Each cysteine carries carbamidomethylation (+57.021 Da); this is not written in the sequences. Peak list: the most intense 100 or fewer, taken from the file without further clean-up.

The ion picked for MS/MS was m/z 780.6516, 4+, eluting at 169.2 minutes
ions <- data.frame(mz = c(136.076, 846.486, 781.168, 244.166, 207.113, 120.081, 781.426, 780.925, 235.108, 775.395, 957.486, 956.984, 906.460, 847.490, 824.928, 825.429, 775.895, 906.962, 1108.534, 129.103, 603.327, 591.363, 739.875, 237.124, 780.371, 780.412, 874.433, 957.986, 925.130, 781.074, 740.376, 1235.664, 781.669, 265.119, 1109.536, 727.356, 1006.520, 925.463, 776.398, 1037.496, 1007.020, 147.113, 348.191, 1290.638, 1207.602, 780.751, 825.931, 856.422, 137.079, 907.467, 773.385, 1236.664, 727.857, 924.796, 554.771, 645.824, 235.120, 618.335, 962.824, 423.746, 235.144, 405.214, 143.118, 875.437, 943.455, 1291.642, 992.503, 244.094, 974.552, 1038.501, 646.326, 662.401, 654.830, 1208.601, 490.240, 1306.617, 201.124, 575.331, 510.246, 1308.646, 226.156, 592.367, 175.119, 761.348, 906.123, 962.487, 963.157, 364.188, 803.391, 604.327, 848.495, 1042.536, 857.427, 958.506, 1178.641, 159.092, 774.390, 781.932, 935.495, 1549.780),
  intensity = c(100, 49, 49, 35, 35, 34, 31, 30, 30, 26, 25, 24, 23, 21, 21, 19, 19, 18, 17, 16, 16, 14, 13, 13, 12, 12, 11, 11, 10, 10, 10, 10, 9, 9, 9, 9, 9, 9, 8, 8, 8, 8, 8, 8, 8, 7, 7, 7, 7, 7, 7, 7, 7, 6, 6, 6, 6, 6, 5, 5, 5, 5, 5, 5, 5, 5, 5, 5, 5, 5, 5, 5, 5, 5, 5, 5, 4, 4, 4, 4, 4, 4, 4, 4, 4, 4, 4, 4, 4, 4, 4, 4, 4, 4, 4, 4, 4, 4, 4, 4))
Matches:
- AYIGPDGVTYAVTYVANEGGFQPSAPHIPK, probability 99%
Modifications: none
Molecular formula: C144H211N35O43
Error: +11.9 ppm
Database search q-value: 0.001
Interpreted peaks:
Imm-F 120.08
y1-H2O 129.10
Imm-Y 136.08
Imm-Y M+1 137.08
y1 147.11
internal-VT 201.12
a2 207.11
y2-H2O 226.16
b2 235.11
internal-PH 235.12
internal-TY-CO 237.12
internal-NE 244.09
y2 244.17
internal-TY 265.12
b3 348.19
internal-VTY 364.19
b4 405.21
y8^2 423.75
internal-PSAPH 490.24
y5 591.36
y5 M+1 592.37
internal-PSAPHI 603.33
internal-PSAPHI M+1 604.33
y12^2 618.34
y6 662.40
y14^2 739.88
y14^2 M+1 740.38
b8 773.39
b8 M+1 774.39
y15^2 775.40
y15^2 M+1 775.90
y15^2 M+2 776.40
y16^2 824.93
y16^2 M+1 825.43
y16^2 M+2 825.93
y8 846.49
y8 M+1 847.49
y8 M+2 848.50
b9-H2O 856.42
b9-H2O M+1 857.43
b9 874.43
b9 M+1 875.44
y17^2 906.46
y17^2 M+1 906.96
y17^2 M+2 907.47
y27^3 924.80
y27^3 M+1 925.13
y27^3 M+2 925.46
y18^2 956.98
y18^2 M+1 957.49
y18^2 M+2 957.99
y28^3 962.49
y28^3 M+1 962.82
y28^3 M+2 963.16
y9 974.55
y19^2 1006.52
y19^2 M+1 1007.02
b10 1037.50
b10 M+1 1038.50
b11 1108.53
b11 M+1 1109.54
y11 1178.64
b12 1207.60
b12 M+1 1208.60
y12 1235.66
y12 M+1 1236.66
b13-H2O 1290.64
b13-H2O M+1 1291.64
b13 1308.65
y15 1549.78

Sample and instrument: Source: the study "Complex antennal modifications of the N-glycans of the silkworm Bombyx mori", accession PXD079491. The sample was sourced from Bombyx mori. Recorded for this sample: extract: HILIC glycopeptide enrichment, trypsin in-solution digest. The protease used was trypsin. These are HCD spectra acquired on Q Exactive HF.